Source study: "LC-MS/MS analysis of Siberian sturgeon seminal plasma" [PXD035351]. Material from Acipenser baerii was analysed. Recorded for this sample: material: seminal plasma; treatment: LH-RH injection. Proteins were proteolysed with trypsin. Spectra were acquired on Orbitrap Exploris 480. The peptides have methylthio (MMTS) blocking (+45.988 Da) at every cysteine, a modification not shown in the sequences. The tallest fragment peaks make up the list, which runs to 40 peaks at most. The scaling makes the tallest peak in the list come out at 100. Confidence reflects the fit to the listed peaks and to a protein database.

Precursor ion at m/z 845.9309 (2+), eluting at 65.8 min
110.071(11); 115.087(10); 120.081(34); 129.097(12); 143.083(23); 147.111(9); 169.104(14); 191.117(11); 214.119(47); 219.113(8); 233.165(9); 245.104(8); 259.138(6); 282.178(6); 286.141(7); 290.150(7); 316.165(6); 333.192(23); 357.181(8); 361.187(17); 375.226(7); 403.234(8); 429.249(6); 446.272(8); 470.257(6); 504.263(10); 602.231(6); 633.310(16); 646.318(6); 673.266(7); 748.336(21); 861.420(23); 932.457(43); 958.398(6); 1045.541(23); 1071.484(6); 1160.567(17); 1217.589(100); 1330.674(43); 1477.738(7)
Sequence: AAAFLGDIALDEEDLK
Confidence: 99%
Formula: C75H119N17O27
Theoretical neutral mass: 1689.8461 Da
Error: +0.7 ppm
Share of listed intensity explained: 81%
Cleavages seen: 13 of 15
Protein match: Metalloendopeptidase (BMP1, A0AAD8CRG4)
Protein positions: 50-65
Residues whose order the peaks leave open: D14-L15
Peak assignments: y11 = 1217.589, b3 = 214.119, y12 = 1330.674, y8 = 932.457, immonium F = 120.081, y7 = 861.420, y9 = 1045.541, b2 = 143.083, a4 = 333.192, y6 = 748.336, b4 = 361.187, y10 = 1160.567, y5 = 633.310, int(AF-CO) = 191.117, y4 = 504.263, a2 = 115.087, y1 = 147.111, int(AF) = 219.113, int(AAFL) = 403.234, int(AAF) = 290.150, y13 = 1477.738, y3 = 375.226, int(LGD) = 286.141, b7 = 646.318